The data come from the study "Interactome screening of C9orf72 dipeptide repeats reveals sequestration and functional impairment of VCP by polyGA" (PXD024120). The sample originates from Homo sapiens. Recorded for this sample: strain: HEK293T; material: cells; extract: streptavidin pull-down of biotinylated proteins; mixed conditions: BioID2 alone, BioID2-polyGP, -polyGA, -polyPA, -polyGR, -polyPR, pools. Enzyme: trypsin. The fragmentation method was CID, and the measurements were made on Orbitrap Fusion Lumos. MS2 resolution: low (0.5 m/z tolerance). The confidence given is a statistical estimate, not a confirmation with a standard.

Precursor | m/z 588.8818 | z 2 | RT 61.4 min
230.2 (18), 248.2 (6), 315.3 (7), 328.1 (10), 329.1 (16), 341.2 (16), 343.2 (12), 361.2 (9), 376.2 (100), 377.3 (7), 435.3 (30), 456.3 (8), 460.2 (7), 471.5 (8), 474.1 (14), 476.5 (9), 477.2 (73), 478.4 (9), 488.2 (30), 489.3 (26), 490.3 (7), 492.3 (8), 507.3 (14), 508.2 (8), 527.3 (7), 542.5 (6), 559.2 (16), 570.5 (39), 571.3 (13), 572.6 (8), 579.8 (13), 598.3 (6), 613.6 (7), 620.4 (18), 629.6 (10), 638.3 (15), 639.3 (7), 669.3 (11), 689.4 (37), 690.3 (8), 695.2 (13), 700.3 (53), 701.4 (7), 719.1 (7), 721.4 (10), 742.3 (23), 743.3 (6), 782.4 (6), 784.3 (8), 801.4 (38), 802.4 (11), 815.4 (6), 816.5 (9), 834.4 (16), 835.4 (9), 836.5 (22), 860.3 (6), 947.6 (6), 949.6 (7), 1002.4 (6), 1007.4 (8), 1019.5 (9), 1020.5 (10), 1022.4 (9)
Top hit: NILFVITK[+229.1629] (prob. 95%)
Modifications: a TMT 6/10/11-plex tag on K8
Theoretical neutral mass: 1175.7481 Da
Mass error: +0.8 ppm
Share of listed intensity explained: 44%
Bonds covered: 5 of 7
Order taken from the database: N1-I2, V5-I6
Peak labels: y1 at 376.2; y2 at 477.2; y4 at 689.4; y5 at 836.5; y6 at 949.6; b3 at 341.2; b4 at 488.2; b6 at 700.3; b7 at 801.4; p-H2O²⁺ at 579.8; y1+i at 377.3; y2+i at 478.4; y4+i at 690.3; b6+i at 701.4; b7+i at 802.4